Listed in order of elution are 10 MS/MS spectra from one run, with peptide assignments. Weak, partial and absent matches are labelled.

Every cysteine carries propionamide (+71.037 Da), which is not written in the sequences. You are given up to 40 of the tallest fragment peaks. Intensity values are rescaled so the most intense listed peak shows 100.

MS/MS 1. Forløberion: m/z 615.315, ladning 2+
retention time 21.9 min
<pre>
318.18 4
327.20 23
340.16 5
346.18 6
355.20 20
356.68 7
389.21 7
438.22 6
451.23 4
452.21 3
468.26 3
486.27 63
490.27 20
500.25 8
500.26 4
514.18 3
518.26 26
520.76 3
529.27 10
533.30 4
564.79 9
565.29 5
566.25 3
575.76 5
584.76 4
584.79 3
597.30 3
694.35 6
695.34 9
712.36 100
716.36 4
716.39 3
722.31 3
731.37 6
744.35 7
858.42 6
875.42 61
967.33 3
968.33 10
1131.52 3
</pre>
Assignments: 389.21 y3, 486.27 y4, 712.36 y6, 356.68 y6²⁺, 875.42 y7, 438.22 y7²⁺, 529.27 y9²⁺, 564.79 y10²⁺, 355.20 b4, 518.26 b5, 744.35 b7, 468.26 y4-H2O, 694.35 y6-H2O, 695.34 y6-NH3, 520.76 y9-NH3²⁺, 500.25 b5-H2O, 597.30 b6-H2O, 327.20 a4, 490.27 a5, 716.36 a7, 340.16 int PQN, 346.18 int T(-h2o)VY, 452.21 int PEPQ, 566.25 int PEPQN
Rank 1: TAT(-h2o)VYPEPQNK
Match probability: 80%
Next best: T(-h2o)ATVYPEPQNK 5%

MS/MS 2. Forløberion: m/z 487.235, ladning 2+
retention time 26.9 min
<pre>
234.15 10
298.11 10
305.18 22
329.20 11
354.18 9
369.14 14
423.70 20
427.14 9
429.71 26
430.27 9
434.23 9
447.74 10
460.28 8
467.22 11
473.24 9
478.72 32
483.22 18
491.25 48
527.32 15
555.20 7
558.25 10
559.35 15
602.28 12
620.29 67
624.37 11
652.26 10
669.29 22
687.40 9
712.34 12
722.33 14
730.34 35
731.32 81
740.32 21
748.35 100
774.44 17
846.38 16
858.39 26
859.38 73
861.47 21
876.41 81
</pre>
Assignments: 234.15 y2, 305.18 y3, 434.23 y4, 491.25 y5, 620.29 y6, 748.35 y7, 876.41 y8, 354.18 b3, 483.22 b4, 669.29 b6, 740.32 b7, 473.24 y5-H2O, 602.28 y6-H2O, 730.34 y7-H2O, 731.32 y7-NH3, 858.39 y8-H2O, 859.38 y8-NH3, 429.71 y8-H2O²⁺, 652.26 b6-NH3, 478.72 precursor-NH3²⁺
Rank 1: PQQEGEASK
Match probability: 99%
Theoretical neutral mass: 972.4512 Da

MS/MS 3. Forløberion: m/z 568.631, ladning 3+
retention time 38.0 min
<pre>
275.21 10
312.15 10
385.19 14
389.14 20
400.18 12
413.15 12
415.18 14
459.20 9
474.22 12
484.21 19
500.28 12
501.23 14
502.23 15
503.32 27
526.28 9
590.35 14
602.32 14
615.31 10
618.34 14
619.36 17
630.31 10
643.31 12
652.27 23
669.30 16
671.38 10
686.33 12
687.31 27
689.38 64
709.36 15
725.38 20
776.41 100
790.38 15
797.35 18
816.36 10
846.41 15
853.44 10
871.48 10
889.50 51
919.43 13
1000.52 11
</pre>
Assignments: 275.21 y2, 503.32 y4, 618.34 y5, 689.38 y6, 776.41 y7, 889.50 y8, 602.32 y10²⁺, 501.23 b4, 687.31 b5, 671.38 y6-H2O, 871.48 y8-H2O, 1000.52 y9-NH3, 500.28 y9-H2O²⁺, 484.21 b4-NH3, 669.30 b5-H2O, 797.35 b6-H2O, 415.18 int ADDL
Rank 1: EKN(deam)QWQLSADDLKK
Match probability: 55%
Next best: EKNQ(deam)WQLSADDLKK 35%

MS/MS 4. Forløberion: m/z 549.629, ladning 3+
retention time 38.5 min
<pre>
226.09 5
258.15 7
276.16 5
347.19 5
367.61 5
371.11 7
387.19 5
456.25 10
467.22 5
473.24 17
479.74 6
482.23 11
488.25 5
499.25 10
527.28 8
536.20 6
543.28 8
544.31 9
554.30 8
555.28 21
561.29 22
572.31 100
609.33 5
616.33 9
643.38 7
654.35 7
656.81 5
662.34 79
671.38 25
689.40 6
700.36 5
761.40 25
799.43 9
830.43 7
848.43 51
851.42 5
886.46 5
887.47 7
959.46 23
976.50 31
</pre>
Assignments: 276.16 y2, 347.19 y3, 561.29 y5, 662.34 y6, 761.40 y7, 848.43 y8, 976.50 y9, 473.24 b4, 572.31 b5, 671.38 b6, 799.43 b7, 886.46 b8, 258.15 y2-H2O, 543.28 y5-H2O, 830.43 y8-H2O, 959.46 y9-NH3, 479.74 y9-H2O²⁺, 700.36 y13-H2O²⁺, 554.30 b5-H2O, 555.28 b5-NH3, 654.35 b6-NH3, 643.38 a6, 387.19 int TS(fo)VA
Rank 1: TKENVVQSVTS(fo)VAEK
Match probability: 85%
Theoretical neutral mass: 1645.8523 Da

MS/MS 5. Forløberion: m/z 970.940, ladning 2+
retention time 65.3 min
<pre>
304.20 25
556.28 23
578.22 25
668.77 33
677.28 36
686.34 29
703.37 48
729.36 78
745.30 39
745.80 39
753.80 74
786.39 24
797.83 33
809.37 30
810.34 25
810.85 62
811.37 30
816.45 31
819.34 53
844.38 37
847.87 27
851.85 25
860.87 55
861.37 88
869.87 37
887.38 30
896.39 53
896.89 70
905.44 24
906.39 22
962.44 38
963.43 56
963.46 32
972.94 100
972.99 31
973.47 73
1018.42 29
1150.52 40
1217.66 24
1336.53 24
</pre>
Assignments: 729.36 b6, 844.38 b7, 1018.42 b8, 1336.53 b11, 668.77 b11²⁺, 819.34 b14²⁺, 869.87 b15²⁺, 905.44 y9-H2O, 753.80 b13-H2O²⁺, 810.34 b14-H2O²⁺, 860.87 b15-H2O²⁺, 896.39 b16-H2O²⁺, 861.37 b15-H2O²⁺ iso1, 896.89 b16-H2O²⁺ iso1
Rank 1: TFHETLDCCGSSTLTAL
Match probability: 85%
Theoretical neutral mass: 1939.8656 Da

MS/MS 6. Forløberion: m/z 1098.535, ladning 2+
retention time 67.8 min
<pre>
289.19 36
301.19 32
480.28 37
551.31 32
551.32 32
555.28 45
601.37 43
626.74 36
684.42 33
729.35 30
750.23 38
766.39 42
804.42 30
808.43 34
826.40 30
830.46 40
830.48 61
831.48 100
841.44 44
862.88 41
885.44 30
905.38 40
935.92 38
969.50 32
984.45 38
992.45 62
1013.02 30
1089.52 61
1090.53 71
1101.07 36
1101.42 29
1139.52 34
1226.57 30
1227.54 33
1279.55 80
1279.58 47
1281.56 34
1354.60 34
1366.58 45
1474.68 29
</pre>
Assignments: nothing assigned
Rank 1: unknown

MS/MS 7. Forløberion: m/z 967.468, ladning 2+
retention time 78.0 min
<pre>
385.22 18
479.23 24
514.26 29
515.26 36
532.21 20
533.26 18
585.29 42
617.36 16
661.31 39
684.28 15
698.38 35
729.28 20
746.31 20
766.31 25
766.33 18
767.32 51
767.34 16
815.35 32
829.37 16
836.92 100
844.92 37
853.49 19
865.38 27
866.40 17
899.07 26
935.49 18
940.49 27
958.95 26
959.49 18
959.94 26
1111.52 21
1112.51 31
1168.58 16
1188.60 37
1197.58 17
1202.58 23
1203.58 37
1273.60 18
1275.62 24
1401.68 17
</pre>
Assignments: 385.22 y3, 514.26 y4, 585.29 y5, 698.38 y6, 940.49 y8, 1202.58 y10, 1273.60 y11, 1401.68 y12, 533.26 b6, 661.31 b7, 829.37 b9-H2O, 958.95 precursor-NH3²⁺
Rank 1: SSLSSAQADFNQLAELD(-h2o)R
Match probability: 30%
Next best: SSLSSAQADFNQLAE(-h2o)LDR 5%

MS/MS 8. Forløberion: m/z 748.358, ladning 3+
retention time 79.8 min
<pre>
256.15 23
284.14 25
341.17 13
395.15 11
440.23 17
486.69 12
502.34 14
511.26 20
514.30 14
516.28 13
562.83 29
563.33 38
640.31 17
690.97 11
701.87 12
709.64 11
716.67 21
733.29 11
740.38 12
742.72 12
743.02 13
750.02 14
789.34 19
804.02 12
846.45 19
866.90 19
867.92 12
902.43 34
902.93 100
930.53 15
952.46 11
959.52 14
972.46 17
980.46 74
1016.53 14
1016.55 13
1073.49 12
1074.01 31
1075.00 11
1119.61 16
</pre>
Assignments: 502.34 y4, 866.90 y14²⁺, 902.43 y15²⁺, 980.46 y17²⁺, 1073.49 y18²⁺, 284.14 b2, 341.17 b3, 440.23 b4, 511.26 b5, 640.31 b6, 256.15 a2
Rank 1: PWGVAEVENGEHCDFTILR
Match probability: 90%
Theoretical neutral mass: 2242.0477 Da

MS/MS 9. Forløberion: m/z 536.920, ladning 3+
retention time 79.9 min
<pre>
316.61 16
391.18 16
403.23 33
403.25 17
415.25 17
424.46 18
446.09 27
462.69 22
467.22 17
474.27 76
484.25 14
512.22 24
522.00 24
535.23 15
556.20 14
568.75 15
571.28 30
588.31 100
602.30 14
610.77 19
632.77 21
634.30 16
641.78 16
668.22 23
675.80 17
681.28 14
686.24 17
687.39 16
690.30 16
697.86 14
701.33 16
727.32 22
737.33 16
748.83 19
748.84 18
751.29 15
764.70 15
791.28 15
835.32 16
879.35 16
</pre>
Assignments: 403.23 y3, 474.27 y4, 588.31 y5, 687.39 y6, 535.23 y9²⁺, 571.28 y5-NH3
Rank 1: ITIPDLTDVNAIDR + an iron(III) ion in place of three protons (+52.911 Da) (site open)
Match probability: 40%

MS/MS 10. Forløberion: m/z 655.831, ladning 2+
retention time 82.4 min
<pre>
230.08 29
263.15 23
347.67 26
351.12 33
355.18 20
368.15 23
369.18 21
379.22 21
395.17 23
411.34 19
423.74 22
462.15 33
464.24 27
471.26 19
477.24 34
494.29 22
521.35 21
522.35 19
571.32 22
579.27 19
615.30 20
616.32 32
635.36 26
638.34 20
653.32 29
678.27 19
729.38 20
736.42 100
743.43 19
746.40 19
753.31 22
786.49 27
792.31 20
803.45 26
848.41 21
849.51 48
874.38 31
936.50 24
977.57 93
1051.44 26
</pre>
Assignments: 736.42 y6, 849.51 y7, 977.57 y8, 462.15 b3, 1051.44 b8
Rank 1: (fo)-CMQLTDFILK
Match probability: 40%

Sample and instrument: Sample species: Homo sapiens. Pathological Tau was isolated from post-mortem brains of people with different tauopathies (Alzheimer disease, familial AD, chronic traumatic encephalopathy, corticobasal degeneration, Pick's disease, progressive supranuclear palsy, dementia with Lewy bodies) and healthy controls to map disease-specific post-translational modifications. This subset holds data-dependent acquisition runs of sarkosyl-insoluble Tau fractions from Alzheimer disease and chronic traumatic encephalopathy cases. Conditions of this sample: material: cerebral cortex; clinical group: chronic traumatic encephalopathy; extract: sarkosyl-insoluble fraction. Digestion protease: trypsin. Recorded on timsTOF Pro.